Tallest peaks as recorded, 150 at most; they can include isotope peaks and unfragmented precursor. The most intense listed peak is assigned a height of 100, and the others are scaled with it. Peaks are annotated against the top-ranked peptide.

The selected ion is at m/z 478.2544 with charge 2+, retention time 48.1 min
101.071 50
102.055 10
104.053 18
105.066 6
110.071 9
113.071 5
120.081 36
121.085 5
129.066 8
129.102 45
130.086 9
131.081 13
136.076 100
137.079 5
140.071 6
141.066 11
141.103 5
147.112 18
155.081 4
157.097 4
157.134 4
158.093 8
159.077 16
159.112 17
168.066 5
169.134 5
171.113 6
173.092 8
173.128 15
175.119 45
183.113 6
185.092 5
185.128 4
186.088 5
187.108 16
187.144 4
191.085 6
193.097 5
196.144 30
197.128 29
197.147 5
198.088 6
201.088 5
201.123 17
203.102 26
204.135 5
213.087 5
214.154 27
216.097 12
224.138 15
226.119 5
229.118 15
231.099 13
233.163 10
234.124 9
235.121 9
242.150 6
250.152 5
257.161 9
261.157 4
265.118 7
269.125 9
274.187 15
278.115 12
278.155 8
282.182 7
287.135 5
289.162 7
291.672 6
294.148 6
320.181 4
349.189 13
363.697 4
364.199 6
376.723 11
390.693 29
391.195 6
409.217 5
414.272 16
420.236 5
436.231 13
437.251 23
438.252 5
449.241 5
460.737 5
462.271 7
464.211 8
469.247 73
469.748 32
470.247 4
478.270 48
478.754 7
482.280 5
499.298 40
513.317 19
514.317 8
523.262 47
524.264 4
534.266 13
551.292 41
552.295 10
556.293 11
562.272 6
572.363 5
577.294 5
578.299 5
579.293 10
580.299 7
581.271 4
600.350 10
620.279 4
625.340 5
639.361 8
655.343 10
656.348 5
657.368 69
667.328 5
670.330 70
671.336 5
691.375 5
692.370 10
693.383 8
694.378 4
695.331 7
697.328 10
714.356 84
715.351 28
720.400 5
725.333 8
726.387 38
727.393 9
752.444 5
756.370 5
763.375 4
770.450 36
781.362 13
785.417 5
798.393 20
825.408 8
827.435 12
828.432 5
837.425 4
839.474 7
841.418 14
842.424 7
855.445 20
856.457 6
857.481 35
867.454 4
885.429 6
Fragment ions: y1 +R at 175.119; y2 +V at 274.187; y3 +Y at 437.251; y4 +N at 551.292; y5 +Y at 714.356; y6 +L at 827.435; b2 +QL at 242.150; y1-17 at 158.093; y2-17 at 257.161; y4-17 at 534.266; y5-17 at 697.328; b2-18 at 224.138; b6-18 at 763.375; a1 at 101.071; a2 at 214.154; prec-18(2+) at 469.247; internal LYN at 391.195; imm(Y) at 136.076; imm(Y) M+1 at 137.079; y3 M+1 at 438.252; prec-18(2+) M+1 at 469.748; prec-18(2+) M+2 at 470.247; y4 M+1 at 552.295; y6 M+1 at 828.432
Suggested sequence: QLYNYVR (prob. 0.99)
Modified residues: none
Elemental formula: C44H66N12O12
Intensity explained: 29%
Cleavages seen: 6 of 6
Neutral mass: 954.494 Da
Likely interfering peptide: VSLGTPQVR [z=2] - b2 at 187.108; y4 at 499.298; y5 at 600.350; y6 at 657.368; y7 at 770.450; y8 at 857.481

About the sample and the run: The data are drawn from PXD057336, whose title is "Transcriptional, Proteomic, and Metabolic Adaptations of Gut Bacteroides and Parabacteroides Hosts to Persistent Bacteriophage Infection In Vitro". Digested with trypsin. Fragmentation: HCD; instrument: Orbitrap Exploris 480.